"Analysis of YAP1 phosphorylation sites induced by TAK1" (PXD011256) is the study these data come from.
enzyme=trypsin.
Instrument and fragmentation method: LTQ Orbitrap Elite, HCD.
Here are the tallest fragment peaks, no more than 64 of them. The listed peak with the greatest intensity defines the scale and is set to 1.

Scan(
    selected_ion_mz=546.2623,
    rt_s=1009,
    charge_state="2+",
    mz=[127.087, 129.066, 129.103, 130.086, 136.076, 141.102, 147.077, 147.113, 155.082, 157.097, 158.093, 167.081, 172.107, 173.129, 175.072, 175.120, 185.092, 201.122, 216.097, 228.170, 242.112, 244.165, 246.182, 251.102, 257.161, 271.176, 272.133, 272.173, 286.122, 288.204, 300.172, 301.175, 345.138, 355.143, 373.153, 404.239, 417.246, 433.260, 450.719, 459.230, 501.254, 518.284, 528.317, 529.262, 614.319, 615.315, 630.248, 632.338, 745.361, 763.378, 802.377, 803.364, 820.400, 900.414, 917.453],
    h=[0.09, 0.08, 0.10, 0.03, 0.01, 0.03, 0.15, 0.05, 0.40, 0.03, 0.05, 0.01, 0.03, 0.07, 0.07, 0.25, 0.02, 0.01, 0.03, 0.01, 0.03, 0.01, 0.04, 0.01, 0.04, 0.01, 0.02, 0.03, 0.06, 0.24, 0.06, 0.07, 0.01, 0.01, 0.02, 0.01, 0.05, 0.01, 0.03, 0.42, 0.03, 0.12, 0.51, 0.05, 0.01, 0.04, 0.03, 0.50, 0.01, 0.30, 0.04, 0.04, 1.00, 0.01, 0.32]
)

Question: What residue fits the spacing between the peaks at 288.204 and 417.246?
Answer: The interval measures 129.042 and matches glutamate (E), residue mass 129.043.

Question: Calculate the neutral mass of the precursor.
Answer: Result 1090.510 Da; calc: (m/z − 1.00728) × 2.

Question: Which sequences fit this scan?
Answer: {"SSPGMSQELR": "confident"}

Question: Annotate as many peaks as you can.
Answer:
820.400,y7
632.338,y5
459.230,y8++
155.082,PG internal
917.453,y8
763.378,y6
175.120,y1
288.204,y2
147.077,a2
127.087,PG-CO internal
175.072,b2
286.122,PGM internal
158.093,y1-NH3
417.246,y3
615.315,y5-NH3
157.097,SP-CO internal
450.719,y8-NH3++
242.112,SPG internal
216.097,SQ internal
185.092,SP internal
373.153,SPGM internal
167.081,SP-H2O internal
271.176,y2-NH3
745.361,y6-H2O

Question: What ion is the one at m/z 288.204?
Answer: At m/z 288.204 the ion is y2, which denotes the last 2 residues (LR), charge 1+.

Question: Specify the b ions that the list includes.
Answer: b2.